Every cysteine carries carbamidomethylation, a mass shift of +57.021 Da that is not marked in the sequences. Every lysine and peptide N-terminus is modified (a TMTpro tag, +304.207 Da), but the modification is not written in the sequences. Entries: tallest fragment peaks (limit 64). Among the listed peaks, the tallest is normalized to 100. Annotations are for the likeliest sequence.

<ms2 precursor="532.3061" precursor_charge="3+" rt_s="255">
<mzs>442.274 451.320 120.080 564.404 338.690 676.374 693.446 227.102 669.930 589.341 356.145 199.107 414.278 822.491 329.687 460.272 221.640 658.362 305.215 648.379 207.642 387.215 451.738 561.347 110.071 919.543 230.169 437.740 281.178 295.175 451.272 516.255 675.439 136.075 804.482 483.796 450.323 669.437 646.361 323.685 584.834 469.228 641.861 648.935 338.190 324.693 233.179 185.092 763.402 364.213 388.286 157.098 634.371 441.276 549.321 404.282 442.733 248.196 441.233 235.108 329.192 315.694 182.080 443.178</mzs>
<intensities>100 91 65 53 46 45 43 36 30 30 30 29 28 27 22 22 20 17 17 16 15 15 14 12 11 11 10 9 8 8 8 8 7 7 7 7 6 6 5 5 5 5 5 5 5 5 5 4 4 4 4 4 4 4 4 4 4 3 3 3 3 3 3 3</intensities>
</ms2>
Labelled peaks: 110.071 [imm(H)] | 120.080 [imm(F)] | 157.098 [internal-SP-CO] | 185.092 [internal-SP] | 199.107 [internal-PE-CO] | 221.640 [b(1)++] | 227.102 [internal-PE] | 235.108 [internal-FS] | 295.175 [b(2)++] | 305.215 [whole tag] | 329.687 [b(3)-H2O++] | 338.690 [b(3)++] | 356.145 [internal-PEE] | 387.215 [b(4)++] | 414.278 [a(1)] | 442.274 [b(1)] | 442.733 [b(5)-H2O++] | 443.178 [internal-SPEE] | 451.272 [y(5)-H2O++] | 451.320 [y(1)] | 451.738 [b(5)++] | 460.272 [y(5)++] | 469.228 [internal-PEEL] | 516.255 [b(6)++] | 561.347 [a(2)] | 564.404 [y(2)] | 589.341 [b(2)] | 648.379 [a(3)] | 658.362 [b(3)-H2O] | 675.439 [y(3)-H2O] | 676.374 [b(3)] | 693.446 [y(3)] | 804.482 [y(4)-H2O] | 822.491 [y(4)] | 919.543 [y(5)]
Candidates:
1. HFSPEELK (prob. 0.99)
Mods: only the fixed ones
Formula: C61[13C]14H117N13[15N]4O20
Calculated mass: 1593.9012 Da
Intensity explained: 83%
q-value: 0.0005

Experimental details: The sample comes from Homo sapiens. Sample conditions: run type: fraction series; material: spinal cord tissue; extract: high-pH reversed-phase peptide fraction; fraction: 86. Proteins were proteolysed with trypsin. Spectra from Orbitrap Astral, fragmentation method HCD.